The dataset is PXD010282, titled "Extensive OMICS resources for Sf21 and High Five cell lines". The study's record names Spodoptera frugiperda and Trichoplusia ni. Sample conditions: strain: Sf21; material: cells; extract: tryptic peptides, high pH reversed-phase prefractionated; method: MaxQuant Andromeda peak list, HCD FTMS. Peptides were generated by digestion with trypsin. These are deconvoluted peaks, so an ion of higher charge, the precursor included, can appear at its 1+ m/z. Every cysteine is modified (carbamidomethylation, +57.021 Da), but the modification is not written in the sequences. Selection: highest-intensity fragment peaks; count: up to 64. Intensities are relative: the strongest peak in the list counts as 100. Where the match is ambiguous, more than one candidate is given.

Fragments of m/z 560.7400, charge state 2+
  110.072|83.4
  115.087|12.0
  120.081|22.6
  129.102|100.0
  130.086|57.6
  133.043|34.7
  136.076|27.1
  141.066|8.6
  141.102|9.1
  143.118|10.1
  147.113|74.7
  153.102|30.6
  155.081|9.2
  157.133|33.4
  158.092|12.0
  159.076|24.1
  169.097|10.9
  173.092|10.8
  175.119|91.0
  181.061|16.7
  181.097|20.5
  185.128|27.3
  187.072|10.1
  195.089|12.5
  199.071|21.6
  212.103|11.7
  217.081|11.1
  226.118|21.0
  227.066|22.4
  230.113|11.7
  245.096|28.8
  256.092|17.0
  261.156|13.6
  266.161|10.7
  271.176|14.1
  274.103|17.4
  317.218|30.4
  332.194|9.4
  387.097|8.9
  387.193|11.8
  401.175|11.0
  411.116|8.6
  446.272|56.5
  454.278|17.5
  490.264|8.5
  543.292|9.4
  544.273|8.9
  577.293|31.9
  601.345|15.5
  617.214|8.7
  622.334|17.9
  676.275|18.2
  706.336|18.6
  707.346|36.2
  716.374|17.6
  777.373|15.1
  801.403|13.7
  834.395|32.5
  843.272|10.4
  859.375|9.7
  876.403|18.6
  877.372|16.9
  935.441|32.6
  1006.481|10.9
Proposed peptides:
1. EDCDFHGIK	high, 99%
Modified residues: only the fixed ones | Elemental formula: C47H69N13O17S | Backbone bonds with an ion: 6 of 8 | Neutral mass: 1119.465 Da | Residues whose order the peaks leave open: E1-D2, G7-I8
Annotated peaks: 110.072 Imm-H; 120.081 Imm-F; 129.102 y1-H2O; 130.086 y1-NH3; 133.043 Imm-C(cam); 147.113 y1; 217.081 a2; 227.066 b2-H2O; 317.218 y3; 387.097 b3-H2O; 454.278 y4; 601.345 y5; 716.374 y6; 843.272 b7-H2O; 859.375 y7-NH3; 876.403 y7